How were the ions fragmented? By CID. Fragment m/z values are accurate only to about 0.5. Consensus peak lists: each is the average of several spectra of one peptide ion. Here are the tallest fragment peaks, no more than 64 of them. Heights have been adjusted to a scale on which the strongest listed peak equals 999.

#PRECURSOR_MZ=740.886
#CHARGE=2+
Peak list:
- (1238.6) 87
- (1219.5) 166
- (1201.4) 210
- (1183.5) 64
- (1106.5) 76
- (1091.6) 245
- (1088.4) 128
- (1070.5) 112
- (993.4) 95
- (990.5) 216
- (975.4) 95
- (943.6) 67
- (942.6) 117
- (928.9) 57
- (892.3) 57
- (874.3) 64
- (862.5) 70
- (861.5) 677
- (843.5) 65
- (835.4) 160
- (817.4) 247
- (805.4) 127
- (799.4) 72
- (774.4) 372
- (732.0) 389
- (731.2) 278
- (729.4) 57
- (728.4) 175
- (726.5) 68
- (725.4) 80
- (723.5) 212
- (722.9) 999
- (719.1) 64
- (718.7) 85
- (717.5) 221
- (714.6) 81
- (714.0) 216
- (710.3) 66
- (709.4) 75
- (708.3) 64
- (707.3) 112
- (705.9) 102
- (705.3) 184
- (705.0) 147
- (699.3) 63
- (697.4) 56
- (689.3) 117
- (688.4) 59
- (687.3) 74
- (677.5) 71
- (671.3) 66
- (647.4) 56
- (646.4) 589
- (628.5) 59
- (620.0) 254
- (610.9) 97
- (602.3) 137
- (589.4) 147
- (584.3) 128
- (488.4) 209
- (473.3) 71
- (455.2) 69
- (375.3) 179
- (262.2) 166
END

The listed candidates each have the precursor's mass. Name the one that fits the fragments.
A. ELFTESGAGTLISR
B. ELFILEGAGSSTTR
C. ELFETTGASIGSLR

Candidate A. Matching b and y ions: 18 for A, 3 for B and 6 for C.

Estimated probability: 99%
Peaks accounted for: y2 at 262.2; y3 at 375.3; y4 at 488.4; y5 at 589.4; y6 at 646.4; y7 at 717.5; y8 at 774.4; y9 at 861.5; y10 at 990.5; y11 at 1091.6; y12 at 1238.6; y12^2+ at 620.0; b6 at 707.3; b8 at 835.4; b9 at 892.3; b10 at 993.4; b11 at 1106.5; b12 at 1219.5; y6-18 at 628.5; y9-18 at 843.5; b4-18 at 473.3; b5-18 at 602.3; b6-18 at 689.3; b8-18 at 817.4; b9-18 at 874.3; b10-18 at 975.4; precursor-18^2+ at 732.0; y6 isotope at 647.4; b6 isotope at 708.3; y9 isotope at 862.5